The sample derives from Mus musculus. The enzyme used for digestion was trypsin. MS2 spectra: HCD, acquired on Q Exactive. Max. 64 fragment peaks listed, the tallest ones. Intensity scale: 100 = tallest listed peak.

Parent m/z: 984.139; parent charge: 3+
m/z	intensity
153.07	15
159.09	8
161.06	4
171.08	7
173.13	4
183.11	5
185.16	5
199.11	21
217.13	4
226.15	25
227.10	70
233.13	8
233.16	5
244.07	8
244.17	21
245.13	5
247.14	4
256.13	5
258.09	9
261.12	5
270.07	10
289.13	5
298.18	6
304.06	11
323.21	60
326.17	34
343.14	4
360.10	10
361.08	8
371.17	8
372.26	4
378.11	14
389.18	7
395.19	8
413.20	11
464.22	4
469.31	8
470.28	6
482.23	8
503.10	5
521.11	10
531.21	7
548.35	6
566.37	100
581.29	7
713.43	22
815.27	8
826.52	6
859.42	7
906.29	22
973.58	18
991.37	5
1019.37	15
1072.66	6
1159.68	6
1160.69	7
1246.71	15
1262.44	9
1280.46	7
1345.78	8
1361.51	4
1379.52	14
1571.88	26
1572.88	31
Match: (fo)-DC(cam)GC(cam)KPC(cam)IC(cam)TVPEVSSVFIFPPKPK
Match confidence: leaning
Labelled peaks:
153.07	15	?
159.09	8	?
161.06	4	?
171.08	7	?
173.13	4	?
183.11	5	?
185.16	5	?
199.11	21	PE-CO internal
217.13	4	FP-CO internal
226.15	25	y2-H2O
227.10	70	PE internal
233.13	8	?
233.16	5	?
244.07	8	?
244.17	21	y2
245.13	5	FP internal
247.14	4	VF internal
256.13	5	?
258.09	9	PC(cam) internal
261.12	5	?
270.07	10	?
289.13	5	C(cam)K internal
298.18	6	TVP internal
304.06	11	b2
323.21	60	PPK internal
326.17	34	VPE internal
343.14	4	?
360.10	10	?
361.08	8	b3
371.17	8	PC(cam)I internal
372.26	4	y3
378.11	14	?
389.18	7	?
395.19	8	?
413.20	11	PEVS internal
464.22	4	?
469.31	8	y4
470.28	6	FPPK internal
482.23	8	?
503.10	5	b4-H2O
521.11	10	b4
531.21	7	PC(cam)IC(cam) internal
548.35	6	?
566.37	100	y5
581.29	7	?
713.43	22	y6
815.27	8	?
826.52	6	y7
859.42	7	?
906.29	22	b7
973.58	18	y8
991.37	5	a8
1019.37	15	b8
1072.66	6	y9
1159.68	6	y10
1160.69	7	y10 isotope
1246.71	15	y11
1262.44	9	b10-H2O
1280.46	7	b10
1345.78	8	y12
1361.51	4	b11-H2O
1379.52	14	b11
1571.88	26	y14
1572.88	31	y14 isotope